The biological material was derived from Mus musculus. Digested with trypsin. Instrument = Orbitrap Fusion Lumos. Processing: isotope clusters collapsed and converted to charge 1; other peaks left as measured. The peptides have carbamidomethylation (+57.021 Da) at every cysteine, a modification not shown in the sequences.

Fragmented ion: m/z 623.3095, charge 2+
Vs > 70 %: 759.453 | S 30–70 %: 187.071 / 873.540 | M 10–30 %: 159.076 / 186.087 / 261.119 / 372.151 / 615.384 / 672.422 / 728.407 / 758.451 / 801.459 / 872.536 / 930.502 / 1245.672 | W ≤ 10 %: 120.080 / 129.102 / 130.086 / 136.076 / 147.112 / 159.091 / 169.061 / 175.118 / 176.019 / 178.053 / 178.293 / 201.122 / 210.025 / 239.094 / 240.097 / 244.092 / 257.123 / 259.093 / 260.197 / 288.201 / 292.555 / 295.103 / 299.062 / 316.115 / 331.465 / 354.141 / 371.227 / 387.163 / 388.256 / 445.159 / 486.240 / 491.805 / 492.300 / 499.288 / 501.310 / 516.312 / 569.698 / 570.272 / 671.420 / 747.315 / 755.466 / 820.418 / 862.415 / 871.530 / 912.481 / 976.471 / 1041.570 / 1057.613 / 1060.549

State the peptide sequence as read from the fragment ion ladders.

Since the precursor at m/z 623.3095 has charge 2+, its neutral mass is 1244.604 Da.

The y series goes from the C-terminus, and its starting value is water plus a proton (19.018):
y1 147.112: +128.094 = K
y2 260.197: +113.085 = L/I
y3 388.256: +128.059 = Q
y4 516.312: +128.056 = Q
y5 615.384: +99.072 = V
y6 801.459: +186.075 = W
y7 930.502: +129.043 = E
From the last y ion to the intact peptide (MH+): 315.11 = a gap that could be E + W

b ladder as read from the N-terminus, with a proton (1.007) as the base:
b 187.071: +186.064 = a gap that could be W, or A + D, or E + G
b 316.115: +129.044 = E
b 445.159: +129.044 = E

Partial sequence: [186.064]EEWVQQLK. Leu and Ile weigh the same, so both are written L.

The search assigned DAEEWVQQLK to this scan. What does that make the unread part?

186.064 Da is DA, whose residues add up to 186.064.
The peptide's calculated mass is 1244.604 Da.

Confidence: 0.99
Assignments:
129.102,y1-H2O
130.086,y1-NH3
147.112,y1
159.076,a2
159.091,imm W
169.061,b2-H2O
187.071,b2
260.197,y2
316.115,b3
371.227,y3-NH3
388.256,y3
445.159,b4
499.288,y4-NH3
516.312,y4
615.384,y5
801.459,y6
912.481,y7-H2O
930.502,y7